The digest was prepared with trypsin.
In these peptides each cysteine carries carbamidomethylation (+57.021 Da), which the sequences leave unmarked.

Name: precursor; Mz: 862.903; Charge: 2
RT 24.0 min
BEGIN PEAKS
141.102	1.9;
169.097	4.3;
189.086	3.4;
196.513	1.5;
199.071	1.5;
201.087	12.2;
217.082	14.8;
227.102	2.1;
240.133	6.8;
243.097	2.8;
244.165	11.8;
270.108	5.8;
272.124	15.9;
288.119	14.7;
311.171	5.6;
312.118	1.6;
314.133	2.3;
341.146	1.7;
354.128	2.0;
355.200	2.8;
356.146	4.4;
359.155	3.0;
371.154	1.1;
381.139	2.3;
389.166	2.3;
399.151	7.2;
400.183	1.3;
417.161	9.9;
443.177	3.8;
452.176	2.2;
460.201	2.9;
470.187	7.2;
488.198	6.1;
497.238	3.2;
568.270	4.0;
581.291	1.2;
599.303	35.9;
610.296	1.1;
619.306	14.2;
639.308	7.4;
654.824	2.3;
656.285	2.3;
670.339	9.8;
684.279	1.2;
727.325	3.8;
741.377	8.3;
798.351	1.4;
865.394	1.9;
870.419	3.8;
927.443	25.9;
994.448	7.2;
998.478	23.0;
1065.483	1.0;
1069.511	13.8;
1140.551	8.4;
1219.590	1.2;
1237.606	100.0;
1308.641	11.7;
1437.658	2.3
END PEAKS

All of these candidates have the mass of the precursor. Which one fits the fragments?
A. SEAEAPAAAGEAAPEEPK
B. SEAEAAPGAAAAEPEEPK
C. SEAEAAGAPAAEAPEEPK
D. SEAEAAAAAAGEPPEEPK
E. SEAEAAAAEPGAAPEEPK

A, namely SEAEAPAAAGEAAPEEPK. Ion types: b and y; matched: 19 for A, 14 for B, 13 for C, 11 for D and 13 for E.

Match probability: 99%
Assignments: {"244.17": "y2", "599.30": "y5", "670.34": "y6", "741.38": "y7", "870.42": "y8", "927.44": "y9", "998.48": "y10", "1069.51": "y11", "1140.55": "y12", "1237.61": "y13", "619.31": "y13++", "1308.64": "y14", "654.82": "y14++", "217.08": "b2", "288.12": "b3", "417.16": "b4", "488.20": "b5", "656.29": "b7", "727.33": "b8", "355.20": "y3-H2O", "581.29": "y5-H2O", "1219.59": "y13-H2O", "610.30": "y13-H2O++", "199.07": "b2-H2O", "270.11": "b3-H2O", "399.15": "b4-H2O", "470.19": "b5-H2O", "189.09": "a2", "389.17": "a4", "460.20": "a5", "141.10": "internal AP-CO", "169.10": "internal AP", "201.09": "internal EA", "227.10": "internal PE", "240.13": "internal APA", "272.12": "internal AEA", "311.17": "internal APAA", "356.15": "internal PEE", "497.24": "internal PAAAGE"}